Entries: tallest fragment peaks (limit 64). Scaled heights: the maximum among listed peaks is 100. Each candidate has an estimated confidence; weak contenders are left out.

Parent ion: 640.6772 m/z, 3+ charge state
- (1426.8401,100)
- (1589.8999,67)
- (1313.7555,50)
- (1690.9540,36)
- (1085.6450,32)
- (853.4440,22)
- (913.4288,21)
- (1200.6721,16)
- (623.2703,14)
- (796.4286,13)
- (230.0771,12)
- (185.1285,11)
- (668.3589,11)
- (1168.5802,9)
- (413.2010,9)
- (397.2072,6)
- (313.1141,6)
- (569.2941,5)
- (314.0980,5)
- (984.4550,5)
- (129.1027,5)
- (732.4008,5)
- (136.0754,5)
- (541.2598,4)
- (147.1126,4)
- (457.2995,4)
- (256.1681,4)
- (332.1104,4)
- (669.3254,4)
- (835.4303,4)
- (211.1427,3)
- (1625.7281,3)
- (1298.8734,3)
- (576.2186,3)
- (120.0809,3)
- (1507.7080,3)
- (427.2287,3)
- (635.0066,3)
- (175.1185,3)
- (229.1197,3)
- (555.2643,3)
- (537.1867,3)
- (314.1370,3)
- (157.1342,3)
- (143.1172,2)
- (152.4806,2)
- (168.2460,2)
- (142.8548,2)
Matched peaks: 136.0754 [immonium Y], 157.1342 [int. IA-CO], 175.1185 [y1], 185.1285 [int. IA], 229.1197 [int. LD], 230.0771 [b2], 313.1141 [b3-H2O], 314.0980 [b3-NH3], 457.2995 [y8++], 635.0066 [parent-NH3+++], 1085.6450 [y10], 1200.6721 [y11], 1313.7555 [y12], 1426.8401 [y13], 1589.8999 [y14], 1690.9540 [y15]
Ranked matches: {"DNTYLLDGDRIATLLAR": "firm"}
PTMs: none
Molecular formula: C83H138N24O28
Share of listed intensity explained: 66%
Bonds covered: 8 of 16
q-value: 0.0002
Source protein: Phosphoacetylglucosamine mutase (LOC113495499, A0A7E5VP73)
Stretches of unproven order: D1-N2, G8-D9, R10-A16

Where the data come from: Organisms in this study: Spodoptera frugiperda and Trichoplusia ni. Recorded for this sample: strain: High Five; material: cells; extract: tryptic peptides, high pH reversed-phase prefractionated; method: MaxQuant Andromeda peak list, HCD FTMS. The protein sample was treated with trypsin for digestion. Note that fragments of known charge are reported as if singly charged.